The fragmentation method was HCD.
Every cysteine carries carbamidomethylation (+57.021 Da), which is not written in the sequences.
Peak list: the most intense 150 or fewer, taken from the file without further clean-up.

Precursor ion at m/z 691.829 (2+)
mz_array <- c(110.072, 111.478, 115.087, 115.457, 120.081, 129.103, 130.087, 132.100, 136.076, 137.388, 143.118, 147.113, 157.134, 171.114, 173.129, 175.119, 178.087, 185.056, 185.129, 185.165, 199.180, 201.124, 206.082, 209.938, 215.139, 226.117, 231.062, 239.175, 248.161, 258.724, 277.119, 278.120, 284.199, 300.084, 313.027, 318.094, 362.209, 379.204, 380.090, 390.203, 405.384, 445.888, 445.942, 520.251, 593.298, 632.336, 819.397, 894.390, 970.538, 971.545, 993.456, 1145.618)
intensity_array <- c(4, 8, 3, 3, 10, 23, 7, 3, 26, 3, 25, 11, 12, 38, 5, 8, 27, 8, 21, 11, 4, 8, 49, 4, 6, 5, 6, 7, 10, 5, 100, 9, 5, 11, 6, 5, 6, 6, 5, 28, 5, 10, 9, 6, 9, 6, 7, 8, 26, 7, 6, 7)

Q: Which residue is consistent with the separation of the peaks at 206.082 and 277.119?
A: Measured gap 71.037 versus residue mass 71.037: a match to alanine (A).

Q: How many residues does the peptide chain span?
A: Residue count: 12.

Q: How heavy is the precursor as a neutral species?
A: The value is 1381.643 Da, the product of (m/z − 1.00728) and 2.

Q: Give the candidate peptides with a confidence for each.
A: (ac)-YALVDADDVMTK (high, 99%)

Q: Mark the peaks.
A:
y1	147.113
y2	248.161
y3	379.204
y5	593.298
y8	894.390
y9	993.456
b1	206.082
b2	277.119
b3	390.203
y1-H2O	129.103
y1-NH3	130.087
a1	178.087
a3	362.209
int AL-CO	157.134
int AL	185.129
int DD	231.062
int ALV	284.199
Y immonium	136.076
b2 isotope	278.120

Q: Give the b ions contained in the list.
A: b1, b2 and b3.